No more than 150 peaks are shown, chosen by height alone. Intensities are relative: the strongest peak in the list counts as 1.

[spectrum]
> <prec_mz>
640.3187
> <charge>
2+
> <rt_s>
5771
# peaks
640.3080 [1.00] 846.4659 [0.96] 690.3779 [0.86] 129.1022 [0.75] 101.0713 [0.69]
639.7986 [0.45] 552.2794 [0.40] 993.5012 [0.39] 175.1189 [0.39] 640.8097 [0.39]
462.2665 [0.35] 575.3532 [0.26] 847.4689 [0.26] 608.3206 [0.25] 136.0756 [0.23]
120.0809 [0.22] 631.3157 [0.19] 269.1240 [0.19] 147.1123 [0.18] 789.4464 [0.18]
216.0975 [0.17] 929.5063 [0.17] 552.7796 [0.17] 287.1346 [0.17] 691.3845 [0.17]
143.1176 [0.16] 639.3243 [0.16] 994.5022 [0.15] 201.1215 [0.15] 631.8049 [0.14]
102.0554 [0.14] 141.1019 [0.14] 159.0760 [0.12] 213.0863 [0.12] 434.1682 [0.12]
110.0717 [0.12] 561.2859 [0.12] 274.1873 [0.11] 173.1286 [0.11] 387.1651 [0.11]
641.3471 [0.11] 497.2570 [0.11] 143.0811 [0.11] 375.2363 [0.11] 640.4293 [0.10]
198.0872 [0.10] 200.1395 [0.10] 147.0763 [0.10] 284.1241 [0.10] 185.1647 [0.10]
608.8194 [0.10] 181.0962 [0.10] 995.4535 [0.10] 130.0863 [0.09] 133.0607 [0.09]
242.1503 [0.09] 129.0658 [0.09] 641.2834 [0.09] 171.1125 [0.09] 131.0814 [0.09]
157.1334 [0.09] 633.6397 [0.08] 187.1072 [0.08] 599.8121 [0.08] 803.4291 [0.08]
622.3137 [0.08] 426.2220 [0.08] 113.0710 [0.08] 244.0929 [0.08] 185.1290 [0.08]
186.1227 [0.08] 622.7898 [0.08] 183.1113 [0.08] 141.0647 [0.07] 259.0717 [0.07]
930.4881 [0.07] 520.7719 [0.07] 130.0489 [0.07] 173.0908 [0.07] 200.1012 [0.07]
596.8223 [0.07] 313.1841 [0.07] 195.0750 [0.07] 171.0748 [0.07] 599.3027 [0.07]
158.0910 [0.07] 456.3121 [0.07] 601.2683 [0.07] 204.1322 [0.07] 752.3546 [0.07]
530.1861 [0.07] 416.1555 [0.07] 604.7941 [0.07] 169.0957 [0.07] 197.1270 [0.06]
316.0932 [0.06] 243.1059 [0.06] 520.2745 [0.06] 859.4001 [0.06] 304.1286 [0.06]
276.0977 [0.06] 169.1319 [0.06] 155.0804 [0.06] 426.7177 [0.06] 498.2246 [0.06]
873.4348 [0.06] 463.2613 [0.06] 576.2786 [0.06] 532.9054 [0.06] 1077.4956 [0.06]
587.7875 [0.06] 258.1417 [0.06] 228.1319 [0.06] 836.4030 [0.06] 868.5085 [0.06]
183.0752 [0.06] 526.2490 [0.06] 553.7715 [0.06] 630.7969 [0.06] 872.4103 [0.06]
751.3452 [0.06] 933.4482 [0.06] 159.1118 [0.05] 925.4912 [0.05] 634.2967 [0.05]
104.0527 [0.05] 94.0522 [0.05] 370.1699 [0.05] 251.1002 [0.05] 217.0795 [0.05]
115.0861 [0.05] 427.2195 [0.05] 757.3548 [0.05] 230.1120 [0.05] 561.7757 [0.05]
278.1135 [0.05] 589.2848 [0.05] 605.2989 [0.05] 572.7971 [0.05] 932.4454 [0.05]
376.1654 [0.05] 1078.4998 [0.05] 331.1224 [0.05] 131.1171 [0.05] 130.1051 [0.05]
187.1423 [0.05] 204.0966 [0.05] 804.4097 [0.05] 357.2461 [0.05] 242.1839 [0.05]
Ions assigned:
175.1189	y_1 +R
274.1873	y_2 +V
375.2363	y_3 +T
462.2665	y_4 +S
575.3532	y_5 +L
690.3779	y_6 +D
789.4464	y_7 +V
846.4659	y_8 +G
993.5012	y_9 +M[Oxidation]
497.2570	y_9++
561.2859	y_10++ +Q
604.7941	y_11++ +S
159.0760	b_2 +AS
287.1346	b_3 +Q
434.1682	b_4 +M[Oxidation]
158.0910	y_1-NH3
929.5063	y_9-CH4SO
552.2794	y_10-H2O++
572.7971	y_11-CH4SO++
141.0647	b_2-H2O
269.1240	b_3-H2O
370.1699	b_4-CH4SO
416.1555	b_4-H2O
131.0814	a_2
608.3206	precursor-CH4SO++
631.3157	precursor-H2O++
631.8049	precursor-NH3++
101.0713	imm Q
104.0527	imm M
552.7796	y_10-H2O++ M+1
605.2989	y_11++ M+1
608.8194	precursor-CH4SO++ M+1
691.3845	y_6 M+1
847.4689	y_8 M+1
994.5022	y_9 M+1
Top candidate: ASQM[Oxidation]GVDLSTVR, high, 99%
Elemental formula: C51H90N16O20S
Mass error: -0.7 ppm
Termini: one end was not made by the enzyme

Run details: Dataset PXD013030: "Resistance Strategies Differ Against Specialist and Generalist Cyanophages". The protein sample was treated with trypsin for digestion. Peptides were fragmented with HCD and the spectra were recorded on Q Exactive.